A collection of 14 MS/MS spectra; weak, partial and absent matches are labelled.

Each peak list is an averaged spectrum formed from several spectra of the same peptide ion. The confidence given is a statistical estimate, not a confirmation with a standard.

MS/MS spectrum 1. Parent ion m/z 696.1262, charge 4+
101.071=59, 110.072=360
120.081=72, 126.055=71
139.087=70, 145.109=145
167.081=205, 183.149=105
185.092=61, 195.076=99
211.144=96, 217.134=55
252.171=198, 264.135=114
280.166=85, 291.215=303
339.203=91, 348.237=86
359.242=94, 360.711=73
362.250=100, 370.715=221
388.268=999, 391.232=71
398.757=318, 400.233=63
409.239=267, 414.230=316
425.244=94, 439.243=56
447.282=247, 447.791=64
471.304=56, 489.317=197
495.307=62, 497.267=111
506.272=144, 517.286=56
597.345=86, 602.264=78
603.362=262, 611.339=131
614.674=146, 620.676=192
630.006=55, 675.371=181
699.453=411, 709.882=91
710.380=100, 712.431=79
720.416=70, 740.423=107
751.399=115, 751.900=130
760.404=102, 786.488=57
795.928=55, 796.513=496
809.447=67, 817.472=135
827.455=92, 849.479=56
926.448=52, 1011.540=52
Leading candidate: [iTRAQ4plex]-LTPFHSPSPLQS[Phospho]TALSPPPLTPK[iTRAQ4plex] (confidence 85%); alternatively [iTRAQ4plex]-LTPFHSPSPLQST[Phospho]ALSPPPLTPK[iTRAQ4plex] (confidence 10%)
Mods: an iTRAQ 4-plex tag on the N-terminus, phosphorylation on S12 and an iTRAQ 4-plex tag on K23; Calculated monoisotopic mass: 2780.4758 Da; Organism: Mus musculus; Residues the ladder does not order: L1-T2, P3-F4, P7-S8, P9-L10, S12-S16, P19-L20
Peak annotations, taking the likeliest candidate:
388.27  y2
796.51  y6
699.45  y5
110.07  immonium H
398.76  y6++
414.23  b6++
291.22  y1
409.24  int PPLT
603.36  b4
447.28  y7++
370.72  b5++
167.08  int SP-H2O
489.32  y3
675.37  b11++
145.11  cleaved tag
506.27  b8++
611.34  b10++
497.27  b8-H2O++
740.42  b5
183.15  int PL-CO
760.40  b13-H3PO4++
710.38  b12-H3PO4++ iso1
211.14  int PL
359.24  b2
827.46  b6
339.20  int PLQ
709.88  b12-H3PO4++
712.43  a5
120.08  immonium F
809.45  b6-H2O
447.79  y7++ iso1
185.09  int SP
101.07  immonium Q
471.30  y3-H2O
795.93  b14-H3PO4++
1011.54  b8

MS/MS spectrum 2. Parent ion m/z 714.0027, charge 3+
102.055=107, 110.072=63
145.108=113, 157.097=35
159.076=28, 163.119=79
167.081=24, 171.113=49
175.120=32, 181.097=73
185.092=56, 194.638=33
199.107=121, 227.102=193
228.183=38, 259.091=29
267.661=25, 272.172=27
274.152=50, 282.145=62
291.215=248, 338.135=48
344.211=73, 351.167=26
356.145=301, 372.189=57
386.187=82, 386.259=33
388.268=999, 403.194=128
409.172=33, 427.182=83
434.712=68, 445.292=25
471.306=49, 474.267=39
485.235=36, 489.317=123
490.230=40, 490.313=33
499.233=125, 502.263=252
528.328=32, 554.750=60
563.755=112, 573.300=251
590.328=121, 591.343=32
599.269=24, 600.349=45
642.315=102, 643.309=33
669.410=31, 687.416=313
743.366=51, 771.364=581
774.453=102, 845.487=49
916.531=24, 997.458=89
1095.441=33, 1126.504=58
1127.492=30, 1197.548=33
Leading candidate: [iTRAQ4plex]-EEVAS[Phospho]EPEEAASPTTPK[iTRAQ4plex] (confidence 99%)
Mods: an iTRAQ 4-plex tag on the N-terminus, phosphorylation on S5 and an iTRAQ 4-plex tag on K17; Calculated monoisotopic mass: 2138.9864 Da; Organism: Mus musculus; Residues the ladder does not order: S5-E8, P13-T14
Peak annotations:
388.27  y2
771.36  b6-H3PO4
687.42  y5
356.15  int EPE
502.26  b3
573.30  b4
291.22  y1
227.10  int EP
403.19  b2
489.32  y3
199.11  int PT
145.11  cleaved tag
102.06  immonium E
774.45  y6
997.46  b8-H3PO4
427.18  int PEEA
181.10  int PT-H2O
344.21  y5++
1126.50  b9-H3PO4
185.09  int SP
274.15  b1
471.31  y3-H2O
845.49  y7
171.11  int VA
338.14  int EPE-H2O
474.27  a3
157.10  int SP-CO
1095.44  b8
194.64  y2++
490.31  y3 iso1
1197.55  b10-H3PO4
669.41  y5-H2O
1127.49  b9-H3PO4 iso1
259.09  int EE
159.08  int AS
916.53  y8
167.08  int SP-H2O

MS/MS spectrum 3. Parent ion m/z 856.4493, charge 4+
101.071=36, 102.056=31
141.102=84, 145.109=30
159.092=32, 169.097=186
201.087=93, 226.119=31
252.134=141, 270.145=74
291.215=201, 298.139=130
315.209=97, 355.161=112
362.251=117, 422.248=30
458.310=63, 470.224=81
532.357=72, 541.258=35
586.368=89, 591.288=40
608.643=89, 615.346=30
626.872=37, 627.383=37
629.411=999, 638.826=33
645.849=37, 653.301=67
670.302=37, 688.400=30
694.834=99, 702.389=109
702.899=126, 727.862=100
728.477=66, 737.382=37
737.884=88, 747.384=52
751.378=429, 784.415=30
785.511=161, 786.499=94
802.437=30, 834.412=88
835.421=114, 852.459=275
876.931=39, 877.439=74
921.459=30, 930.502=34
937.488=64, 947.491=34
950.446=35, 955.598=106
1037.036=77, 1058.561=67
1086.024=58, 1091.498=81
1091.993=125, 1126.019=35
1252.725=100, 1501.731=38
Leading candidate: [iTRAQ4plex]-WQRPAS[Phospho]PPPFLPATAEAEPAEGLGVPGLAK[iTRAQ4plex] (confidence 90%)
Mods: an iTRAQ 4-plex tag on the N-terminus, phosphorylation on S6 and an iTRAQ 4-plex tag on K30; Calculated monoisotopic mass: 3421.7679 Da; Organism: Mus musculus; Residues the ladder does not order: W1-R3, P4-S6, P7-F10, P12-A13, T14-A15, E16-E18, P19-E21, G22-G24, G27-L28
Peak annotations:
629.41  y5
751.38  b11++
852.46  b6-H3PO4
291.22  y1
169.10  int PA
252.13  int PAT-H2O
298.14  int AEP
702.90  b11-H3PO4++ iso1
362.25  y2
835.42  b13++
355.16  int PAEG
702.39  b11-H3PO4++
955.60  y9
1252.73  y12
694.83  b10++
315.21  y5++
201.09  int AE
141.10  int PA-CO
470.22  int PATAE
1037.04  b18-H3PO4++
270.15  int PAT
877.44  b14-NH3++
532.36  y4
728.48  y6
458.31  y3-NH3
1086.02  b18++
876.93  b14-H2O++
1501.73  b11
626.87  y12++
627.38  y12++ iso1
645.85  b10-H3PO4++
101.07  immonium Q
950.45  b6
541.26  int PATAEA
159.09  immonium W
102.06  immonium E
921.46  b15++
615.35  b3
145.11  cleaved tag

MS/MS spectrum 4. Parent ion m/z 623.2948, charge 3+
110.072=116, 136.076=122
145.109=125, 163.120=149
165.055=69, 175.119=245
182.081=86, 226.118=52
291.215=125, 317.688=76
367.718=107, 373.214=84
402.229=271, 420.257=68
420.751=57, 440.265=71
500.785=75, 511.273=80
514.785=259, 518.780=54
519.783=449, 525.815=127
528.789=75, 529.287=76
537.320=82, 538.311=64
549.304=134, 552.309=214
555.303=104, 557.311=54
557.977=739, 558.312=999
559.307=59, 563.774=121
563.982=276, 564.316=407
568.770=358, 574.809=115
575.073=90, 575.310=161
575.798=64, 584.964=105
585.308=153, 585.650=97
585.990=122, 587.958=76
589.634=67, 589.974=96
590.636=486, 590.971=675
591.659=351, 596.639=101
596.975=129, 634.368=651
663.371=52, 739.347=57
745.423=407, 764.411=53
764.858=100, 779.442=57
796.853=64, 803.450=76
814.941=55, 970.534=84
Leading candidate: [iTRAQ4plex]-S[Phospho]NSLRRES[Phospho]PPPPAR (confidence 70%); alternatively [iTRAQ4plex]-SNS[Phospho]LRRES[Phospho]PPPPAR (confidence 20%)
Organism: Mus musculus
Peak annotations, taking the likeliest candidate:
590.97  precursor-H3PO4+++ iso1
634.37  y6
590.64  precursor-H3PO4+++
568.77  b8-H3PO4++
175.12  y1
145.11  cleaved tag
537.32  y5
317.69  y6++
440.27  y4
420.75  b6-H3PO4++

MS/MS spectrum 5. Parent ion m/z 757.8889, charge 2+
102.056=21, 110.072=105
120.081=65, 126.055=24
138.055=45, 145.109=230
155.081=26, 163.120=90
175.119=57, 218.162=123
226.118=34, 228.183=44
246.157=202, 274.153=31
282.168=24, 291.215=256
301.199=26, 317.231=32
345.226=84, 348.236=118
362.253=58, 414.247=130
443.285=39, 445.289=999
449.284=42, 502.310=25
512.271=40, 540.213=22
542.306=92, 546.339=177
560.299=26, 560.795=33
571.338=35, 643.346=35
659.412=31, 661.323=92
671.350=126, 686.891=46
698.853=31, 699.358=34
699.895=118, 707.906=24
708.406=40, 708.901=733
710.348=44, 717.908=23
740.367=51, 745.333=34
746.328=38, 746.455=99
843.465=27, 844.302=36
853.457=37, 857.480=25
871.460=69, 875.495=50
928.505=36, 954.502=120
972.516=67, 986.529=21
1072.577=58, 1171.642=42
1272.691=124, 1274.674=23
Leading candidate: [iTRAQ4plex]-TVS[Phospho]QESLTPGK[iTRAQ4plex] (confidence 99%)
Mods: an iTRAQ 4-plex tag on the N-terminus, phosphorylation on S3 and an iTRAQ 4-plex tag on K11; Calculated monoisotopic mass: 1513.7633 Da; Organism: Mus musculus; Residues the ladder does not order: S3-Q4, S6-L7
Peak annotations:
445.29  y3
708.90  precursor-H3PO4++
291.22  y1
145.11  cleaved tag
246.16  b1
546.34  y4
414.25  b3-H3PO4
671.35  b5-H3PO4
218.16  a1
348.24  y2
746.46  y6
542.31  b4-H3PO4
345.23  b2
871.46  b7-H3PO4
972.52  b8-H3PO4
1072.58  y9-H3PO4
875.50  y7
1171.64  y10-H3PO4
317.23  a2
155.08  int PG
857.48  y7-H2O
102.06  immonium E
986.53  y8-NH3

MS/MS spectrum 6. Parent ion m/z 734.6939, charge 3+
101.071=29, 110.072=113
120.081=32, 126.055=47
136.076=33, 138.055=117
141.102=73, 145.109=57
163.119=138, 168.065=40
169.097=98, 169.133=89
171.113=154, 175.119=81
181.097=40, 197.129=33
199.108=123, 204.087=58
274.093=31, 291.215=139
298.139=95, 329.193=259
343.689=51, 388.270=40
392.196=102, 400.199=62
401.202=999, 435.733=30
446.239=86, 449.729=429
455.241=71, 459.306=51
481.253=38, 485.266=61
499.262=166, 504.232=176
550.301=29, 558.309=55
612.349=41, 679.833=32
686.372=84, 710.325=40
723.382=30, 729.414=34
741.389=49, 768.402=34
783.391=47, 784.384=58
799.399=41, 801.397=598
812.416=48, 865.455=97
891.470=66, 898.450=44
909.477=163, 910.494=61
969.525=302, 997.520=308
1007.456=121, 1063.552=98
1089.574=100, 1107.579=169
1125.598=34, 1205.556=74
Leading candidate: [iTRAQ4plex]-RAGEQDPVPTPAELTS[Phospho]PGR (confidence 90%); alternatively [iTRAQ4plex]-RAGEQDPVPTPAELT[Phospho]SPGR (confidence 5%)
Mods: an iTRAQ 4-plex tag on the N-terminus and phosphorylation on S16; Calculated monoisotopic mass: 2201.0600 Da; Organism: Mus musculus; Residues the ladder does not order: R1-E4, P9-T10, P11-E13, L14-S16, P17-G18
Peak annotations, taking the likeliest candidate:
401.20  b6++
801.40  b6
449.73  b7++
997.52  b8
969.53  a8
329.19  y3
504.23  y9++
1107.58  y11-H3PO4
499.26  b8++
909.48  y9-H3PO4
171.11  int PT-CO
199.11  int PT
1007.46  y9
392.20  b6-H2O++
169.10  int PA
298.14  int PAE
169.13  int PV-CO
686.37  b5
175.12  y1
1205.56  y11
141.10  int PA-CO
455.24  y9-H3PO4++
910.49  y9-H3PO4 iso1
145.11  cleaved tag
558.31  b4
343.69  b5++
741.39  y7-H3PO4
783.39  b6-H2O
898.45  b7
612.35  y6-H3PO4
710.33  y6
181.10  int PT-H2O
197.13  int PV
101.07  immonium Q

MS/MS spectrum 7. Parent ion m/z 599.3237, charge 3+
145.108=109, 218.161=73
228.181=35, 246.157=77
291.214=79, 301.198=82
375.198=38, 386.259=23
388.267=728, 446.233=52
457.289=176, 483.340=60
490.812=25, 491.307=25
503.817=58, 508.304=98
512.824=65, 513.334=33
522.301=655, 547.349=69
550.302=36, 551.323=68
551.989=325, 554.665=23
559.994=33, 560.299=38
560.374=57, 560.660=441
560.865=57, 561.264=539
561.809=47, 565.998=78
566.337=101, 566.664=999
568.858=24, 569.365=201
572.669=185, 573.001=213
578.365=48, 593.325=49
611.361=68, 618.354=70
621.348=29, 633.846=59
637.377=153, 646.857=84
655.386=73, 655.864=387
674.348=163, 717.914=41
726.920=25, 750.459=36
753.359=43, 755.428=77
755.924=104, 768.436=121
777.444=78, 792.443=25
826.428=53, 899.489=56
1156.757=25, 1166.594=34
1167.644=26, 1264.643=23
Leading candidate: [iTRAQ4plex]-TEADLPK[iTRAQ4plex]PTS[Phospho]PK[iTRAQ4plex] (confidence 99%)
Mods: an iTRAQ 4-plex tag on the N-terminus, an iTRAQ 4-plex tag on K7, phosphorylation on S10 and an iTRAQ 4-plex tag on K12; Calculated monoisotopic mass: 1794.9494 Da; Organism: Mus musculus; Residues the ladder does not order: P6-K7, P8-T9
Peak annotations:
566.66  precursor-H3PO4+++
388.27  y2
522.30  b7++
561.26  b4
655.86  b10-H3PO4++
569.37  y8-H3PO4++
457.29  y3-H3PO4
674.35  b5
145.11  cleaved tag
291.21  y1
246.16  b1
655.39  y5-H3PO4
218.16  a1
618.35  y8++
512.82  y7-H3PO4++
483.34  int LPK[iTRAQ4plex]
446.23  b3
593.33  precursor-H2O+++
561.81  y7++
753.36  y5
375.20  b2
513.33  y7-H3PO4++ iso1
621.35  b9++
726.92  y11-H3PO4++

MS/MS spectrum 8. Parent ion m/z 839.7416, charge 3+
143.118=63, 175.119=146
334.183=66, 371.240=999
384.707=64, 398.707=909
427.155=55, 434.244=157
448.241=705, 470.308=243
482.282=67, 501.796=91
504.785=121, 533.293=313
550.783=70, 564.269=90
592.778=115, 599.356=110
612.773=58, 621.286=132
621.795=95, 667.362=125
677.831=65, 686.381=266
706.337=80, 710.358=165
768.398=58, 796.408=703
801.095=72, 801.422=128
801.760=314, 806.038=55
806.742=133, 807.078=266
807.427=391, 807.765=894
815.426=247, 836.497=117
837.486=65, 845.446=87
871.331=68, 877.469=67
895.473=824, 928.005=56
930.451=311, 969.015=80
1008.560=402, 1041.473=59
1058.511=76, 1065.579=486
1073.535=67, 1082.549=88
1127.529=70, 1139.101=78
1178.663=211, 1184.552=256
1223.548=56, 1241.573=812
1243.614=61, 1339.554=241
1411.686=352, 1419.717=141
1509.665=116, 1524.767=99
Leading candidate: [iTRAQ4plex]-HSLGQEVIGIGGS[Phospho]QDESEVPVR (confidence 99%)
Mods: an iTRAQ 4-plex tag on the N-terminus and phosphorylation on S13; Calculated monoisotopic mass: 2516.2030 Da; Organism: Mus musculus; Residues the ladder does not order: H1-L3, G4-Q5, G11-S13, P20-V21
Peak annotations:
371.24  y3
398.71  b6++
895.47  b7
1241.57  y12-H3PO4
448.24  b7++
796.41  b6
1065.58  b9
1008.56  b8
1411.69  y14-H3PO4
533.29  b9++
930.45  y8
686.38  y6
807.08  precursor-H3PO4+++
1184.55  y11-H3PO4
815.43  y7
470.31  y4
1339.55  y12
1178.66  b10
175.12  y1
621.29  y12-H3PO4++
667.36  b5
504.79  b8++
1509.67  y14
592.78  y11-H3PO4++
599.36  y5
1524.77  y15-H3PO4
621.80  y12-H3PO4++ iso1
564.27  y10-H3PO4++
706.34  y14-H3PO4++
1058.51  y9
1127.53  y10-H3PO4
482.28  b3
1073.54  b20-H3PO4++
877.47  b7-H2O
334.18  b5++
677.83  y13-H3PO4++

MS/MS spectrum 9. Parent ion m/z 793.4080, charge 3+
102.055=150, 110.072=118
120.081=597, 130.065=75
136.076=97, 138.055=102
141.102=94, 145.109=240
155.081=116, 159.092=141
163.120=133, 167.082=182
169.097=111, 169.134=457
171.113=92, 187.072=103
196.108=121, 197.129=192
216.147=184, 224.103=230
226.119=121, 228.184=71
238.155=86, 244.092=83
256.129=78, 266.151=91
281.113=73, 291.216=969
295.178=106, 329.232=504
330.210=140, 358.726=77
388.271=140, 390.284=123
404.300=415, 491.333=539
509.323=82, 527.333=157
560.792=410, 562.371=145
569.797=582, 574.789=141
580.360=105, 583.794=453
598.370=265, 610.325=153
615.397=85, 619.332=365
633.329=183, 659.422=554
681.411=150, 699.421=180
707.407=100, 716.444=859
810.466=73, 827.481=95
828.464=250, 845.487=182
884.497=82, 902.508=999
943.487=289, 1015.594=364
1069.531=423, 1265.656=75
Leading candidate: [iTRAQ4plex]-ALPTATEDGS[Phospho]PVLGEGPASLK[iTRAQ4plex] (confidence 99%)
Mods: an iTRAQ 4-plex tag on the N-terminus, phosphorylation on S10 and an iTRAQ 4-plex tag on K21; Calculated monoisotopic mass: 2377.2022 Da; Organism: Mus musculus; Residues the ladder does not order: P3-T4, G9-V12
Peak annotations:
902.51  y8
291.22  y1
716.44  y6
659.42  y5
491.33  y3
329.23  b2
169.13  int PV-CO
1069.53  b10-H3PO4
404.30  y2
1015.59  y9
943.49  b8
598.37  b5
828.46  b7
145.11  cleaved tag
197.13  int PV
216.15  b1
845.49  y7
699.42  b6
527.33  b4
102.06  immonium E
681.41  b6-H2O
562.37  y4
226.12  int GPA
155.08  int GP
169.10  int PA
580.36  b5-H2O
187.07  int GE
827.48  y7-H2O
141.10  int PA-CO
171.11  int LG
244.09  int GEG
509.32  b4-H2O
884.50  y8-H2O
256.13  int PAS
358.73  y6++
1265.66  b12-H3PO4

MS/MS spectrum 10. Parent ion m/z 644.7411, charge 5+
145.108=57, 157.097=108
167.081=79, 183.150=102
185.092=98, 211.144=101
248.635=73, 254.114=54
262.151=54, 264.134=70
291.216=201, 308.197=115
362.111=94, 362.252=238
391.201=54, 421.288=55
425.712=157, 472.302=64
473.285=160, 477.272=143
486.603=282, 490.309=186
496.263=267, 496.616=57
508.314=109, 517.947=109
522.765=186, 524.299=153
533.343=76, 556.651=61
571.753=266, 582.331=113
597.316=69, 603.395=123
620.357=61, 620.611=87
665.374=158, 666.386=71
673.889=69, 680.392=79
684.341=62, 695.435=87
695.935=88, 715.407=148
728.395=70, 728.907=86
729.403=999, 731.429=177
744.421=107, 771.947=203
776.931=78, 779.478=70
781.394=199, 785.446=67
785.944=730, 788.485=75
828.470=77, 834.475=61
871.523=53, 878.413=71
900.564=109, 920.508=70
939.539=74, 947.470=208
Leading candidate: [iTRAQ4plex]-AK[iTRAQ4plex]QDLRAEEQLPPLLSPPS[Phospho]PSTPHSR (confidence 99%)
Mods: an iTRAQ 4-plex tag on the N-terminus, an iTRAQ 4-plex tag on K2 and phosphorylation on S19; Calculated monoisotopic mass: 3218.6693 Da; Organism: Mus musculus; Residues the ladder does not order: A1-D4, L5-E9, P13-L14, L15-S16, P17-S19, P23-H24, S25-R26
Peak annotations:
729.40  b10++
785.94  b11++
486.60  b10+++
496.26  y4
571.75  y10++
947.47  y9-H3PO4
781.39  y7
522.77  y10-H3PO4++
731.43  b4
665.37  b9++
425.71  y8-H3PO4++
524.30  b11+++
308.20  int LPP
508.31  int PPLLS
157.10  int SP-CO
183.15  int LP-CO
211.14  int LP
185.09  int SP
362.11  int PPS[Phospho]
167.08  int SP-H2O
776.93  b11-H2O++
939.54  b14++
248.64  y4++
597.32  y5
684.34  y6
556.65  b12+++
834.48  b12++
145.11  cleaved tag
421.29  int LPPL
391.20  y7++
262.15  y2

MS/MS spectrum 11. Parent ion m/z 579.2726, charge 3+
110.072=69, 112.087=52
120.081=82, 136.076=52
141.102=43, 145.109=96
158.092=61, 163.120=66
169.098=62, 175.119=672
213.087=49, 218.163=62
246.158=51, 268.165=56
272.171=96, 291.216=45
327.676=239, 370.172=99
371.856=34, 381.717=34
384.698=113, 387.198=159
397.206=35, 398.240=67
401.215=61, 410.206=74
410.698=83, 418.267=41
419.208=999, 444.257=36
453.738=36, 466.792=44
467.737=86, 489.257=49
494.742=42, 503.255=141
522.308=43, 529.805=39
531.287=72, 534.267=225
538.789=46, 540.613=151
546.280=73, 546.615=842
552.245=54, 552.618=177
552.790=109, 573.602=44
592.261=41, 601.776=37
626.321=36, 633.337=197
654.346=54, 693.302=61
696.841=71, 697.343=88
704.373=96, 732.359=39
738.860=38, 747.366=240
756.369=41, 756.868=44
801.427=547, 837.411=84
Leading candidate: [iTRAQ4plex]-THRDNS[Phospho]PAVFPDR (confidence 99%)
Mods: an iTRAQ 4-plex tag on the N-terminus and phosphorylation on S6; Calculated monoisotopic mass: 1734.7961 Da; Organism: Mus musculus; Residues the ladder does not order: H2-D4, P11-D12
Peak annotations:
419.21  b6-H3PO4++
546.62  precursor-H3PO4+++
175.12  y1
801.43  y7
327.68  b4++
534.27  y4
633.34  y5
387.20  y3
503.26  b8-H3PO4++
384.70  b5++
552.79  b9-H3PO4++
370.17  y3-NH3
145.11  cleaved tag
704.37  y6
697.34  y12-H3PO4++ iso1
467.74  b7-H3PO4++
837.41  b6-H3PO4
120.08  immonium F
696.84  y12-H3PO4++
110.07  immonium H
218.16  a1
169.10  int PA
401.22  y7++
158.09  y1-NH3
268.17  int PAV
552.25  b8++
654.35  b4
112.09  immonium R-NH3
246.16  b1
213.09  int PD
573.60  precursor-NH3+++
141.10  int PA-CO
732.36  b12-H3PO4++
601.78  b9++
626.32  b10-H3PO4++

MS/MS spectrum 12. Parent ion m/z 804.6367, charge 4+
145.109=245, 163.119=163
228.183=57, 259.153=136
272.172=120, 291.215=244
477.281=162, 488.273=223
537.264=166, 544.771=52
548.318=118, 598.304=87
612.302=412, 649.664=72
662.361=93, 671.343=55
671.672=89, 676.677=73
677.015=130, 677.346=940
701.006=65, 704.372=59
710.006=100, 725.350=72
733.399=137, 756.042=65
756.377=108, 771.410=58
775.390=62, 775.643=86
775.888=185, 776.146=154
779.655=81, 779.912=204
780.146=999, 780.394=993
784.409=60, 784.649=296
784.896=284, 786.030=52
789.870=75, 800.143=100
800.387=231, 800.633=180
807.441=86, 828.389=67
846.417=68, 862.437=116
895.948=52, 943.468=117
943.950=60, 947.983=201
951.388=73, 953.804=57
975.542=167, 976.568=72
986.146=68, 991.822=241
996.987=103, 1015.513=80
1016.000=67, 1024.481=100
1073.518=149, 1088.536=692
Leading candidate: [iTRAQ4plex]-NTC[Carbamidomethyl]NSTEK[iTRAQ4plex]PEELVRT[Phospho]PEEANAGEK[iTRAQ4plex] (confidence 99%)
Mods: an iTRAQ 4-plex tag on the N-terminus, carbamidomethylation on C3, an iTRAQ 4-plex tag on K8, phosphorylation on T15 and an iTRAQ 4-plex tag on K24; Calculated monoisotopic mass: 3214.5179 Da; Organism: Mus musculus; Residues the ladder does not order: T2-K8, P9-E10, P16-E17, G22-E23
Peak annotations:
780.15  precursor-H3PO4++++
780.39  precursor-H3PO4++++ iso1
1088.54  y9
612.30  b8++
145.11  cleaved tag
291.22  y1
800.39  precursor-NH3++++
947.98  y16-H3PO4++
800.63  precursor-NH3++++ iso1
477.28  y3
733.40  y6
259.15  b1
548.32  y4
862.44  y7
800.14  precursor-H2O++++
710.01  b15+++
662.36  y5
1015.51  b15-H3PO4++
789.87  b11++
649.66  b14+++
725.35  b10++
846.42  b12++
1016.00  b15-H3PO4++ iso1
828.39  b18+++
895.95  b13++
544.77  y9++

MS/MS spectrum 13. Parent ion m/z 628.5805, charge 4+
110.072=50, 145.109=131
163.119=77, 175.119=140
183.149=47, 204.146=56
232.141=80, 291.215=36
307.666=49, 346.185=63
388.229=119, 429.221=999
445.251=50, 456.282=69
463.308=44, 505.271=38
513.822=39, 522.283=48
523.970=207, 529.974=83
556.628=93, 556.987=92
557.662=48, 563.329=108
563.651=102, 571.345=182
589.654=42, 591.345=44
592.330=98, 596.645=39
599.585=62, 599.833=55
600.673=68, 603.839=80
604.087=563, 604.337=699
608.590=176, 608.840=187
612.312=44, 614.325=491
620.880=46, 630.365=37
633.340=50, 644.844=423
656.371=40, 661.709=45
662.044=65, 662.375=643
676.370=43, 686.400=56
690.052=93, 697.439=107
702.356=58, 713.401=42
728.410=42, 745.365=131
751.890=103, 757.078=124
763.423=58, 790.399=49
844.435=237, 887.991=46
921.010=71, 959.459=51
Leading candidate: [iTRAQ4plex]-SNT[Phospho]PIK[iTRAQ4plex]VDGK[iTRAQ4plex]DVMPEVNR (confidence 99%)
Mods: an iTRAQ 4-plex tag on the N-terminus, phosphorylation on T3, an iTRAQ 4-plex tag on K6 and an iTRAQ 4-plex tag on K10; Calculated monoisotopic mass: 2510.2929 Da; Organism: Mus musculus; Residues the ladder does not order: P4-I5, G9-K10, P14-E15, V16-N17
Peak annotations:
429.22  b3-H3PO4
604.34  precursor-H3PO4++++ iso1
662.38  y15+++
604.09  precursor-H3PO4++++
614.33  y5
644.84  y10++
844.44  y7
175.12  y1
145.11  cleaved tag
745.37  y6
388.23  y3
563.33  b8-H3PO4++
697.44  int PIK[iTRAQ4plex]VD
751.89  y12++
592.33  y13+++
556.63  b11+++
232.14  b1
456.28  b6-H3PO4++
346.19  b2
702.36  y11++
204.15  a1
959.46  y8
445.25  int DGK[iTRAQ4plex]
633.34  b13+++
307.67  y5++
887.99  y13++
612.31  b8++
589.65  b12+++
505.27  b6++

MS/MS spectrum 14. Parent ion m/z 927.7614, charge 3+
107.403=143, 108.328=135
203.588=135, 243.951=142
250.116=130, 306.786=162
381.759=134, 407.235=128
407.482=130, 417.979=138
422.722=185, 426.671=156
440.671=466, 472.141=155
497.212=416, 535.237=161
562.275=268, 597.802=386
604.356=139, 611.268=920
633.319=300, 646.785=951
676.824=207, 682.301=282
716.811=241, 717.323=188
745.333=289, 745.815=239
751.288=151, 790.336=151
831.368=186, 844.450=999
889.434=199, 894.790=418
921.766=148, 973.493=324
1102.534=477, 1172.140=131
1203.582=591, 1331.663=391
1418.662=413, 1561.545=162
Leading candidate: [iTRAQ4plex]-S[Phospho]NSTEHLLDAASGATEEPTEATLGR (confidence 80%); alternatively [iTRAQ4plex]-SNS[Phospho]TEHLLDAASGATEEPTEATLGR (confidence 5%)
Organism: Mus musculus
Peak annotations, taking the likeliest candidate:
844.45  y8
646.79  b10++
611.27  b9++
1203.58  y11
1102.53  y10
440.67  b6++
497.21  b7++
1418.66  y14
1331.66  y13
597.80  b10-H3PO4++
973.49  y9
633.32  b11-H3PO4++
682.30  b11++
562.28  b9-H3PO4++
716.81  b12-H2O++
745.82  b13-NH3++
676.82  b12-H3PO4++
717.32  b12-H2O++ iso1
831.37  b15-H2O++
422.72  y8++
921.77  precursor-H2O+++

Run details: Sample from Mus musculus. Fragmentation | HCD.